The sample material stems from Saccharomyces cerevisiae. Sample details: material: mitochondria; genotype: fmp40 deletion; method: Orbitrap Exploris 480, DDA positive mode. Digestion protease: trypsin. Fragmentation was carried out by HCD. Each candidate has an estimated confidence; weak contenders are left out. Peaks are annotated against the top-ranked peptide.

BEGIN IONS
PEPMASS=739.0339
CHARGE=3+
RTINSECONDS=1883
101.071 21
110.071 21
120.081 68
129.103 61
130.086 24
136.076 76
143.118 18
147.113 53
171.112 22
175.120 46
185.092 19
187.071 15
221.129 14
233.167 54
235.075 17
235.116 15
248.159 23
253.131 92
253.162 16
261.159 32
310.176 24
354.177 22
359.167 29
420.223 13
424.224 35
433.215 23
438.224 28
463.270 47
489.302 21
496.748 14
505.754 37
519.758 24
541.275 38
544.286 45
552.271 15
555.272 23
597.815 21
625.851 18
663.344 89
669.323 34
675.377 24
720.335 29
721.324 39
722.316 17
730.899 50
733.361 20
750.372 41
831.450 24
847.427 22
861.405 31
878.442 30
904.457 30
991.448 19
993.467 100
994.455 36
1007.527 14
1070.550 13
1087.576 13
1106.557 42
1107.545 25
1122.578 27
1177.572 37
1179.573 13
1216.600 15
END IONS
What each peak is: [(147.113, "y1+ +K"), (310.176, "y2+ +Y"), (663.344, "y5+ +PQQ"), (750.372, "y6+ +S"), (878.442, "y7+ +Q"), (993.467, "y8+ +D"), (1106.557, "y9+ +L"), (1177.572, "y10+ +A"), (359.167, "b3+ +RSD"), (544.286, "b5+ +GK"), (438.224, "b8++ +PSF"), (519.758, "b9++ +Y"), (555.272, "b10++ +A"), (669.323, "b12++ +LD"), (733.361, "b13++ +Q"), (129.103, "y1-H2O+"), (130.086, "y1-NH3+"), (420.223, "y3-H2O+"), (861.405, "y7-NH3+"), (185.092, "int PS"), (354.177, "int PQQ"), (101.071, "immonium Q"), (120.081, "immonium F"), (136.076, "immonium Y")]
Peptide: RSDGKPSFYALDQSPQQYK (almost certain, 99%)
Calculated monoisotopic mass: 2214.0705 Da | Matched intensity: 47% | Cleavages seen: 11 of 18 | Protein match: Aspartate--tRNA ligase, mitochondrial (MSD1, P15179) | Protein positions: 211-229 | Neutral mass: 2214.080 Da | Residues whose order the peaks leave open: R1-D3, G4-K5, P6-F8, P15-Q17